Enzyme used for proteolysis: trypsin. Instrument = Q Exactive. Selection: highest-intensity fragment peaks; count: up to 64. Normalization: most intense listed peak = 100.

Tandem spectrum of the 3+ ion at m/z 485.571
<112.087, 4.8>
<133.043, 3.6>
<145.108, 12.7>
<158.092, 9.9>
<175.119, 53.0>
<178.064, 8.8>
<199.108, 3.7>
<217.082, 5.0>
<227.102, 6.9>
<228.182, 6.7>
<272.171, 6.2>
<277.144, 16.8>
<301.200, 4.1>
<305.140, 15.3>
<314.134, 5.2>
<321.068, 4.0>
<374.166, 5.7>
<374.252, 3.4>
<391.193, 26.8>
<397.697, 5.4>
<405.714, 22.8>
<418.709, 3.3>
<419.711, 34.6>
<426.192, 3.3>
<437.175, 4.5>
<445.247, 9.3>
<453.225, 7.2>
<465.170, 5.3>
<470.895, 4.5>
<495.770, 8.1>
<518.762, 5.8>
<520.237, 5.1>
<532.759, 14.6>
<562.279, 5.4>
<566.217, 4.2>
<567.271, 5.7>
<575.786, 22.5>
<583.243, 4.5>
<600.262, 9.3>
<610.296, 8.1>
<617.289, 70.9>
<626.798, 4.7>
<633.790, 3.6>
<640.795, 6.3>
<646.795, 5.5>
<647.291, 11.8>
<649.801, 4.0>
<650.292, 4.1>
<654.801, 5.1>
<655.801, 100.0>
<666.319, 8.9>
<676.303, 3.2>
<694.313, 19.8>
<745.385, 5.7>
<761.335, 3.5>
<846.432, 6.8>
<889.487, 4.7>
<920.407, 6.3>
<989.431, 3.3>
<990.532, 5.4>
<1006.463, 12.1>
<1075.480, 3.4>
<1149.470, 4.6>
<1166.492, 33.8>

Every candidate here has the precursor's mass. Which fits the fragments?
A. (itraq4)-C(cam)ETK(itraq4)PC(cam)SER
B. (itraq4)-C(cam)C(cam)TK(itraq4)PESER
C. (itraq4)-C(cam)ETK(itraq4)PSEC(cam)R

B.

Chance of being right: 99%
What each peak is: 175.12 -> y(1) | 391.19 -> y(3) | 520.24 -> y(4) | 617.29 -> y(5) | 889.49 -> y(6) | 445.25 -> y(6)(2+) | 990.53 -> y(7) | 495.77 -> y(7)(2+) | 575.79 -> y(8)(2+) | 305.14 -> b(1) | 465.17 -> b(2) | 566.22 -> b(3) | 419.71 -> b(4)(2+) | 532.76 -> b(6)(2+) | 640.80 -> b(8)(2+) | 158.09 -> y(1)-17 | 374.17 -> y(3)-17 | 600.26 -> y(5)-17 | 567.27 -> b(7)-18(2+) | 277.14 -> a(1) | 437.18 -> a(2) | 199.11 -> int PE-28 | 217.08 -> int ES | 227.10 -> int PE | 314.13 -> int PES | 374.25 -> int TK(itraq4) | 112.09 -> imm(R-17) | 133.04 -> imm(C(cam)) | 145.11 -> whole tag